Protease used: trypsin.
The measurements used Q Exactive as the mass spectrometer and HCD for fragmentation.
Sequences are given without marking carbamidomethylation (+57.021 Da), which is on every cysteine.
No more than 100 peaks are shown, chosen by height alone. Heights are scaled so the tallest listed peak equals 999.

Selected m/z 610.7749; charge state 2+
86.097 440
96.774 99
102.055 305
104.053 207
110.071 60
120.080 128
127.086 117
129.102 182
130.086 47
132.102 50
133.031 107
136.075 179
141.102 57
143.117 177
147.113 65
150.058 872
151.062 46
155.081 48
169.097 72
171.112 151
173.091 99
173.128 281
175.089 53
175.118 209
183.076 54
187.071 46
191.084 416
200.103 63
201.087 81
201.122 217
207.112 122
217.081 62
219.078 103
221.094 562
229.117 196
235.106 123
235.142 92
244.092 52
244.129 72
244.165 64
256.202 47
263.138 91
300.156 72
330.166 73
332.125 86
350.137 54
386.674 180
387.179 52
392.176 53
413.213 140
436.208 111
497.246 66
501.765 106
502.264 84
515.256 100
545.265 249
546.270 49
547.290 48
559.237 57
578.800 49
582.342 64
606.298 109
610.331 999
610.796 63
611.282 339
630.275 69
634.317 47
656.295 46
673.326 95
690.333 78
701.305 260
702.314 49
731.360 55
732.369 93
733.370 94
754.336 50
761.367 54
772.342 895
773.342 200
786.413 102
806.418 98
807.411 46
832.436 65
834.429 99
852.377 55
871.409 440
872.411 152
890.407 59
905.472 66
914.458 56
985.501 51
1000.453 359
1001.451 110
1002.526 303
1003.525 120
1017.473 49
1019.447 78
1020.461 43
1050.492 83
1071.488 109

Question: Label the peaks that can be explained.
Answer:
150.058,y1
221.094,y2
350.137,y3
244.129,b2
559.237,b5
630.275,b6
701.305,b7
772.342,b8
386.674,b8 2+
871.409,b9
436.208,b9 2+
1000.453,b10
1071.488,b11
332.125,y3-H2O
754.336,b8-H2O
300.156,int. AVE
102.055,Imm-E
104.053,Imm-M
151.062,y1 isotope
387.179,b8 2+ isotope
702.314,b7 isotope
773.342,b8 isotope
872.411,b9 isotope
1001.451,b10 isotope

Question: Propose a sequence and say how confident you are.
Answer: KDEADAAAVEAM
How sure: 0.99
Other contenders: none close

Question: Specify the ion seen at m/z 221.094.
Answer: Identity of m/z 221.094: y2 - the last 2 residues (AM), charge 1+.

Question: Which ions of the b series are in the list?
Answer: b2, b5, b6, b7, b8, b9, b10 and b11.